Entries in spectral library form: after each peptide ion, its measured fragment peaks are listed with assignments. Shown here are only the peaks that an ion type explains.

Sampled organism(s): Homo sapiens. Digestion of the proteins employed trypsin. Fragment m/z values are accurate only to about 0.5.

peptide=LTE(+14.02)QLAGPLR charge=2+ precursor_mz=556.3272
175.09(3.0) [y1] 187.14(2.5) [a2] 215.18(1.5) [b2] 257.20(3.7) [y5^2] 358.25(6.3) [b3] 385.27(7.8) [y3] 440.39(22.1) [y8-H2O^2] 442.27(53.1) [y4]
443.25(16.3) [y4 M+1] 449.48(14.7) [y8^2] 513.42(36.5) [y5] 547.09(100.0) [p-H2O^2] 599.40(13.3) [b5] 626.43(9.1) [y6] 653.35(5.6) [b6-NH3] 670.47(25.2) [b6]
754.56(10.2) [y7] 998.53(2.0) [y9] 999.73(1.5) [y9 M+1]
Chance of being right: 90%

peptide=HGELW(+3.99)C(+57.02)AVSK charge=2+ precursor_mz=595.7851
195.08(6.8) [b2] 234.11(10.5) [y2] 306.22(13.2) [b3-H2O] 324.21(9.9) [b3] 333.12(3.9) [y3] 404.36(6.5) [y4] 419.27(3.5) [b4-H2O] 437.26(15.0) [b4]
438.38(2.6) [b4 M+1] 564.26(8.1) [y5] 587.03(100.0) [p-H2O^2] 627.44(6.5) [b5] 628.41(2.2) [b5 M+1] 737.43(6.8) [y6-NH3] 738.39(2.7) [y6-NH3 M+1] 754.49(23.9) [y6]
755.40(4.2) [y6 M+1] 787.49(3.1) [b6] 858.50(19.9) [b7] 859.45(10.4) [b7 M+1] 867.54(24.7) [y7] 868.55(12.1) [y7 M+1] 939.56(4.9) [b8-H2O] 957.49(47.8) [b8]
958.56(18.2) [b8 M+1] 996.66(22.9) [y8] 997.60(9.5) [y8 M+1] 1044.61(12.7) [b9] 1045.62(9.0) [b9 M+1] 1053.57(47.9) [y9] 1054.58(24.4) [y9 M+1]
Chance of being right: 90%

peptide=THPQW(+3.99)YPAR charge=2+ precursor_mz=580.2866
220.99(2.4) [b2-H2O] 239.05(27.4) [b2] 461.33(22.0) [y7^2] 571.04(34.8) [p-H2O^2] 696.39(3.4) [y5] 817.35(3.4) [b6] 818.40(1.0) [b6 M+1] 921.46(100.0) [y7]
922.44(40.1) [y7 M+1]
Chance of being right: 85%